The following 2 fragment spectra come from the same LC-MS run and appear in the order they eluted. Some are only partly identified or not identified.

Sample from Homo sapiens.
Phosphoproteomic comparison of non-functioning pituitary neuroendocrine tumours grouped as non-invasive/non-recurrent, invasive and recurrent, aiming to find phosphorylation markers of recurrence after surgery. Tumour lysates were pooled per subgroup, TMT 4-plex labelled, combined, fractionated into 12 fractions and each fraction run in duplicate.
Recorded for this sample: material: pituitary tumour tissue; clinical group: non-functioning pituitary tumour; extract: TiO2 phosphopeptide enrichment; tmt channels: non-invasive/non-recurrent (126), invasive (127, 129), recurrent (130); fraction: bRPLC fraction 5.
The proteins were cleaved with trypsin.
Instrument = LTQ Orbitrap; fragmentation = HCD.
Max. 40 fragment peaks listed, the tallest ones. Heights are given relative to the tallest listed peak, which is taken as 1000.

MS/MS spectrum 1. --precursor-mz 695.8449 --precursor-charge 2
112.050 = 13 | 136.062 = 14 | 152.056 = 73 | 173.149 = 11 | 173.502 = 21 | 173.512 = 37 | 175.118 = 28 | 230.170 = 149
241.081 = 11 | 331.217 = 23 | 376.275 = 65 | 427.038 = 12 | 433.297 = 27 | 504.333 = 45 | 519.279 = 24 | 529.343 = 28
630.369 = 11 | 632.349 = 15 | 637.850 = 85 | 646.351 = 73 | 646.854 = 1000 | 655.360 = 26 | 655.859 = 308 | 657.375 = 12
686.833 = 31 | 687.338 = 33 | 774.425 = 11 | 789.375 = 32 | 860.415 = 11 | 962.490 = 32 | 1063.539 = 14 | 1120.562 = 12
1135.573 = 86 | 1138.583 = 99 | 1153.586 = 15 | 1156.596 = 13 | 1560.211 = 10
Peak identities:
376.275 y1
433.297 y2
504.333 y3
331.217 b1
519.279 b3
774.425 y7-H3PO4
962.490 y9-H3PO4
789.375 b7-H3PO4
860.415 b8-H3PO4
646.854 precursor-H3PO4^2+
686.833 precursor-H2O^2+
230.170 cleaved tag
687.338 precursor-H2O^2+ M+1
Best hit: (tmt)-TGMGSGS(ph)AGK(tmt)
Conf.: low, 50%
Also possible: (tmt)-TGMGS(ph)GSAGK(tmt) [very low, 20%]
Positional isomers that this scan does not fully resolve.

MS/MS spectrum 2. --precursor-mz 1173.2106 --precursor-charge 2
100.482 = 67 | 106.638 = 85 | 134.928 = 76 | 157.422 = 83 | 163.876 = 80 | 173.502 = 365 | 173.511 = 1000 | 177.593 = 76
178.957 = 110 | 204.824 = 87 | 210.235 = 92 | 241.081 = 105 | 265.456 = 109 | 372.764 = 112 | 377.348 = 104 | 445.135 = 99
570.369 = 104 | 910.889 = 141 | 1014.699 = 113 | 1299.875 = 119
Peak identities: -
Best hit: unassigned